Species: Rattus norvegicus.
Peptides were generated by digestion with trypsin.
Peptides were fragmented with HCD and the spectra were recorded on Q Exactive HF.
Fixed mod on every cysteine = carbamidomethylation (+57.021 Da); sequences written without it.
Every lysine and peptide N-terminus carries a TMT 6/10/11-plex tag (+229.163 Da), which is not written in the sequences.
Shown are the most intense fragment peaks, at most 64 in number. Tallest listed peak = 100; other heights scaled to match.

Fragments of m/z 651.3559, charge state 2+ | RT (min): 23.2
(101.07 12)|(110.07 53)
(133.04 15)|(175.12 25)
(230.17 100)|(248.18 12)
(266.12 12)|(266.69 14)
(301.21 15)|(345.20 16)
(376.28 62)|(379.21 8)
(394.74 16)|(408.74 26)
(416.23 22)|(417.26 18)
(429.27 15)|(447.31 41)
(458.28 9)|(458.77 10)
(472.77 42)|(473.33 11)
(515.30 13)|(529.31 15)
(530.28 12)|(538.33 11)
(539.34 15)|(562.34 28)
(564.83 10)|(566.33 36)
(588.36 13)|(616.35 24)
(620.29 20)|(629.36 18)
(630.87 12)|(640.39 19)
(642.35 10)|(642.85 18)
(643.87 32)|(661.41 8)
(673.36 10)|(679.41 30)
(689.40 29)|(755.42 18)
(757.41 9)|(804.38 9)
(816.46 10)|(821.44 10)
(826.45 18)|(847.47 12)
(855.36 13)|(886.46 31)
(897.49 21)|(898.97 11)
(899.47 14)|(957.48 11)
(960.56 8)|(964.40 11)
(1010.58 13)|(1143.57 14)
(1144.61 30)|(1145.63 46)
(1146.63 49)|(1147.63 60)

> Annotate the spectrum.
m/z 230.17: intact tag
m/z 886.46: y(9)
m/z 175.12: y(1)
m/z 616.35: y(6)
m/z 416.23: b(2)
m/z 755.42: y(8)-NH3
m/z 642.85: p-NH3^2+
m/z 629.36: b(4)
m/z 301.21: b(1)
m/z 530.28: b(3)
m/z 957.48: b(8)
m/z 642.35: p-H2O^2+
m/z 673.36: y(7)
m/z 757.41: b(6)

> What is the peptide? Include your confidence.
ADNVGAEALGR, probability 0.99

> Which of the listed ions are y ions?
y1, y6, y7 and y9.

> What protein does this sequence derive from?
Hemoglobin subunit beta-2 (P11517), residues 21 to 31.

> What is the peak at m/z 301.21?
The signal at m/z 301.21 is annotated b(1): the first residue (A), charge 1+.

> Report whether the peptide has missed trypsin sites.
No missed sites.